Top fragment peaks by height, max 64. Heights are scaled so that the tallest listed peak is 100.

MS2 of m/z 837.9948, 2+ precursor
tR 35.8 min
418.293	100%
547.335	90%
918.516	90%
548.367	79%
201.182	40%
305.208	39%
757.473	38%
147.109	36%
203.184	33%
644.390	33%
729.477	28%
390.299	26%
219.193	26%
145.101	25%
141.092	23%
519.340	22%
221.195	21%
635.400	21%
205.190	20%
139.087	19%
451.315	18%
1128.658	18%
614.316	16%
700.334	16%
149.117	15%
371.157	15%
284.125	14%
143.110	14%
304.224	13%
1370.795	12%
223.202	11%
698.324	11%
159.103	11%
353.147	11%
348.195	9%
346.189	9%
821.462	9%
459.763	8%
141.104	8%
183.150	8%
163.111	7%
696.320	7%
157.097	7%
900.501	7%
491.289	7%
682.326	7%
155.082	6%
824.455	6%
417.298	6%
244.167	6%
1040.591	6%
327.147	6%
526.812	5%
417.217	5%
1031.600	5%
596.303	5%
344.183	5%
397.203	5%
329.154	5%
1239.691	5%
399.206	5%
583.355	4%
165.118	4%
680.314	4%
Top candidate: [+304.2054]-IEPIPGESPK[+304.2054]
Probability: 99%
Mods: an iTRAQ 8-plex tag on the N-terminus and an iTRAQ 8-plex tag on K10; Precursor error: -3.8 ppm; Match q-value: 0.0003; Protein match: Eukaryotic translation initiation factor 5B (EIF5B, A0A452GAM7); Position in protein: 1161-1170; Protein's organism: Capra hircus; Precursor neutral mass: 1673.975 Da
Fragment matches: 418.293 -> b1, 547.335 -> b2, 918.516 -> y6, 548.367 -> y2, 757.473 -> b4, 644.390 -> b3, 729.477 -> a4, 390.299 -> a1, 519.340 -> a2, 635.400 -> y3, 451.315 -> y1, 1128.658 -> y8, 371.157 -> PGES internal, 284.125 -> PGE internal, 821.462 -> y5, 459.763 -> y6^2, 900.501 -> y6-H2O, 155.082 -> PG internal, 1040.591 -> b7, 1031.600 -> y7, 1239.691 -> y9-H2O

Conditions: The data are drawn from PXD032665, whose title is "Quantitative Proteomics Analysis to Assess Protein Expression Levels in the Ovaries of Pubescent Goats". Origin (species): Capra hircus. Recorded for this sample: strain: Anhui white goat; material: ovary; itraq mix: prepubertal and pubertal ovaries. Proteins were subjected to digestion with trypsin. Instrument | Q Exactive HF.